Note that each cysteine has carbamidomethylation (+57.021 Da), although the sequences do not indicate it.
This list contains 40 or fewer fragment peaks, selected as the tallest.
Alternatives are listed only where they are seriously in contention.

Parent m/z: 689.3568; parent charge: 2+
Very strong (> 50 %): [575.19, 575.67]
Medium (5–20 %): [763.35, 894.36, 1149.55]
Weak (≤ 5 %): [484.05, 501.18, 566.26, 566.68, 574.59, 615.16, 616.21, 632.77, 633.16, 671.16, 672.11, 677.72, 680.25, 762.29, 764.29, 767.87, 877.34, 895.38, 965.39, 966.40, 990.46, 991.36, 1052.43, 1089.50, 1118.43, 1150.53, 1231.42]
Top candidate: LDPSAMFDIQIK
Conf.: 0.99
Modifications: none | Theoretical neutral mass: 1376.7010 Da | Mass error: -1.4 ppm | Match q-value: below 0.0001 | Order not shown by the fragments: I9-Q10, I11-K12
Peak assignments: 484.05 b5, 501.18 y4, 566.26 y10-H2O^2, 575.19 y10^2, 615.16 b6, 616.21 y5, 632.77 y11^2, 680.25 p-H2O^2, 762.29 b7, 763.35 y6, 764.29 y6 13C, 894.36 y7, 895.38 y7 13C, 965.39 y8, 966.40 y8 13C, 1052.43 y9, 1118.43 b10, 1149.55 y10, 1150.53 y10 13C

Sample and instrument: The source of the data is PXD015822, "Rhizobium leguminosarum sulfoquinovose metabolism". Sample source (organism): Rhizobium cf. leguminosarum. The protease used was trypsin. Instrument: LTQ Orbitrap Elite, CID. Low-resolution MS/MS; allow 0.5 m/z on fragment masses.